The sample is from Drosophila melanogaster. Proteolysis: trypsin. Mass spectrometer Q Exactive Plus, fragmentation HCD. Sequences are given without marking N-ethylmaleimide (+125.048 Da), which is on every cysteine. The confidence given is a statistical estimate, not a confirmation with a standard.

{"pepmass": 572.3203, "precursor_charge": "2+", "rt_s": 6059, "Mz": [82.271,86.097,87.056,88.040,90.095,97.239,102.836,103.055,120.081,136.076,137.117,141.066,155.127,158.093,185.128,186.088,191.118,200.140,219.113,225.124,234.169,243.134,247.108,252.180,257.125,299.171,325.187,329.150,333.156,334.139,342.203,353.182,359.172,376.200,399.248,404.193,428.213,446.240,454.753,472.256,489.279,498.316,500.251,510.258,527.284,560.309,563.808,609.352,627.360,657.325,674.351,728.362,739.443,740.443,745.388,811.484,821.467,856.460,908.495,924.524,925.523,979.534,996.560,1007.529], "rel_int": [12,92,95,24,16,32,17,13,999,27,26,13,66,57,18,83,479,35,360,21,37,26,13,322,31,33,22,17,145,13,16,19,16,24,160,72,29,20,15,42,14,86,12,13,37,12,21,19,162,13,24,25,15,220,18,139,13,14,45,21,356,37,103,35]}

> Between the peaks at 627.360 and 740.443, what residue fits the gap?
Gap 113.083: leucine or isoleucine (L/I), residue mass 113.084.

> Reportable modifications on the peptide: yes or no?
Yes, list a heavy SILAC label on K10.

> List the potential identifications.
{"FANALEVFPK(+8)": "almost certain"}

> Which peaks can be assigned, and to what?
86.10  Imm-L/I
87.06  Imm-N
120.08  Imm-F
137.12  y1-H2O
155.13  y1
158.09  int. AN-CO
185.13  int. AL
186.09  int. AN
191.12  a2
219.11  b2
225.12  int. LE-H2O
234.17  y2-H2O
243.13  int. LE
252.18  y2
257.13  int. ANA
299.17  int. NAL
333.16  b3
342.20  int. LEV
376.20  a4
399.25  y3
404.19  b4
428.21  int. NALE
454.75  y8-NH3(2+)
498.32  y4
500.25  b5-NH3
563.81  parent-NH3(2+)
609.35  y5-H2O
627.36  y5
728.36  b7-NH3
740.44  y6
745.39  b7
811.48  y7
908.50  y8-NH3
925.52  y8
979.53  y9-NH3
996.56  y9